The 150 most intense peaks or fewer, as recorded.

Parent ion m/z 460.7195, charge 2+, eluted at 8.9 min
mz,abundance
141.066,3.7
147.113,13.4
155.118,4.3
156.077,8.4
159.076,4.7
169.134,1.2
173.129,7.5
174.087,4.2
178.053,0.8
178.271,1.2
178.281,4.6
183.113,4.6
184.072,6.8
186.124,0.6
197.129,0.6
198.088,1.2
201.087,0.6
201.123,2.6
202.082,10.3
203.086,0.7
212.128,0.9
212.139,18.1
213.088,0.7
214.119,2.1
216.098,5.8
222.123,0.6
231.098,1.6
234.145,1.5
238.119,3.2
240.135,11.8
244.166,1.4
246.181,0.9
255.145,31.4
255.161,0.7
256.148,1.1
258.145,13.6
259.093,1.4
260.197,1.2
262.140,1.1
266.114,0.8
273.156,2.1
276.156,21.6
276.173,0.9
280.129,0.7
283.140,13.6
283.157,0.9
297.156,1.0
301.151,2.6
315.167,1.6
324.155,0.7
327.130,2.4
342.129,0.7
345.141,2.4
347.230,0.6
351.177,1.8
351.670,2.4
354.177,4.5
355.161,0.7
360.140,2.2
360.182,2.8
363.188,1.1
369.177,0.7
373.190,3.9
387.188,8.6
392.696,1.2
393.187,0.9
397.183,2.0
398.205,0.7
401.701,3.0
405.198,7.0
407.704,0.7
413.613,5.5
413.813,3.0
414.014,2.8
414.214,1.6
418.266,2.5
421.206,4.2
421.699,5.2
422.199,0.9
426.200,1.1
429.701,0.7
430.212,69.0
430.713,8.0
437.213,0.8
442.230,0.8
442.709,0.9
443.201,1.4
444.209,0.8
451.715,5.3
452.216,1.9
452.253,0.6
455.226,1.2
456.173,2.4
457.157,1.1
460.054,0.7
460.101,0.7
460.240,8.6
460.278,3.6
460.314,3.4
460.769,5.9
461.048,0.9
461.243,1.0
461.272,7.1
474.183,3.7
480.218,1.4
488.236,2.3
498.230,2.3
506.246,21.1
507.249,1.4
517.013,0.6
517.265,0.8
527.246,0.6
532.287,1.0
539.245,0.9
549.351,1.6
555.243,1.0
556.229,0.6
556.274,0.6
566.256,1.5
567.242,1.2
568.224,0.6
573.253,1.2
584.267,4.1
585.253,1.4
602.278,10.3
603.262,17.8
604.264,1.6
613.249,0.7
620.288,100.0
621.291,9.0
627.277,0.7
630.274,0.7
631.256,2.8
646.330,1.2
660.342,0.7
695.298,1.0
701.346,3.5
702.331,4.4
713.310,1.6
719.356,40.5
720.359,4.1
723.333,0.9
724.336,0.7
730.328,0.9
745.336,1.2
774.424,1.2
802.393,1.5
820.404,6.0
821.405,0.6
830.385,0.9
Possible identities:
  (carb)-GTVNTEEK - fairly high
Modifications: carbamylation on the N-terminus
Elemental formula: C36H61N11O17
Share of listed intensity explained: 57%
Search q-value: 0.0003
Precursor neutral mass: 919.424 Da
Residues whose order the peaks leave open: none
Identified fragments:
y1+: 147.113
internal TV-CO: 173.129
a2+: 174.087
internal TV-H2O: 183.113
b2-H2O+: 184.072
internal VN-CO: 186.124
internal NT-H2O: 198.088
internal TV: 201.123
b2+: 202.082
b2+ M+1: 203.086
internal TE-H2O: 213.088
internal VN: 214.119
internal NT: 216.098
internal TE: 231.098
y2-H2O+: 258.145
internal EE: 259.093
a3+: 273.156
y2+: 276.156
b3-H2O+: 283.140
internal TVN-H2O: 297.156
b3+: 301.151
internal TVN: 315.167
internal NTE-H2O: 327.130
internal TEE-H2O: 342.129
internal NTE: 345.141
y6-H2O++: 351.177
y6-NH3++: 351.670
internal TEE: 360.140
y6++: 360.182
y3-H2O+: 387.188
b4-H2O+: 397.183
y7-H2O++: 401.701
y3+: 405.198
internal VNTE: 444.209
p-H2O++: 451.715
p-H2O++ M+1: 452.216
internal NTEE: 474.183
y4-H2O+: 488.236
b5-H2O+: 498.230
y4+: 506.246
y4+ M+1: 507.249
y5-H2O+: 602.278
y5-NH3+: 603.262
y5-NH3+ M+1: 604.264
y5+: 620.288
y5+ M+1: 621.291
b6-H2O+: 627.277
y6-H2O+: 701.346
y6-NH3+: 702.331
y6+: 719.356
y6+ M+1: 720.359
y7-H2O+: 802.393
y7+: 820.404
y7+ M+1: 821.405

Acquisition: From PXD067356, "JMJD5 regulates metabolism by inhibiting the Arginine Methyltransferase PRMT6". Species in the dataset: Homo sapiens and Mus musculus. Sample conditions: genotype: JMJD5 catalytically dead mutant. Proteolysis was carried out with trypsin. The instrument in this experiment was Orbitrap Fusion Lumos; ions were fragmented by HCD.